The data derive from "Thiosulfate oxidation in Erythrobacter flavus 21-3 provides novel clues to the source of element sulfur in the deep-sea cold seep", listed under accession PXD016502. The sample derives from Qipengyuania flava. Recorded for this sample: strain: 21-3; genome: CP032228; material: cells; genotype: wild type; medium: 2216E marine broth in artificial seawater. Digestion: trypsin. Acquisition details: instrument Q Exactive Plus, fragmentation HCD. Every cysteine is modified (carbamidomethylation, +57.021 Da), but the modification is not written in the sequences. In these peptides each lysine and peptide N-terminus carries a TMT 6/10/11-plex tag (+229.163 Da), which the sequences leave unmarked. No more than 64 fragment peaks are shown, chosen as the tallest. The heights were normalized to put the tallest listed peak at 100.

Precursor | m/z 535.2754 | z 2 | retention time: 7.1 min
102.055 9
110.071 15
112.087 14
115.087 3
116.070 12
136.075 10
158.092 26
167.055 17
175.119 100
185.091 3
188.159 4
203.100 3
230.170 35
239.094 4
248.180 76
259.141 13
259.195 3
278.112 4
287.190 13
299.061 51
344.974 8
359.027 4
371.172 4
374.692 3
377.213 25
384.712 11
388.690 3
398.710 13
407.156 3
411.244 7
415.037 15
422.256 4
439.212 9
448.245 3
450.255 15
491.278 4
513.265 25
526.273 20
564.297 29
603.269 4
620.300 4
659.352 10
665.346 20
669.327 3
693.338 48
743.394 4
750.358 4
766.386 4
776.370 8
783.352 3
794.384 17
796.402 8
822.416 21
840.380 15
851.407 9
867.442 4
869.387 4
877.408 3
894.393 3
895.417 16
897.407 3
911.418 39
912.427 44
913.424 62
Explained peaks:
y1	175.12
y3	377.21
y5	620.30
y6	783.35
b1	287.19
b2	450.26
b3	564.30
b4	693.34
b5	794.38
y1-NH3	158.09
y2-NH3	259.14
y5-NH3	603.27
b5-H2O	776.37
a1	259.20
a2	422.26
a4	665.35
a5	766.39
precursor-H2O++	526.27
internal YNE	407.16
E immonium	102.06
R-NH3 immonium	112.09
Y immonium	136.08
cleaved tag	230.17
ID: GYNETTR (firm, 99%)
Mods: only the fixed ones
Explained intensity: 44%
Bond coverage: 6 of 6
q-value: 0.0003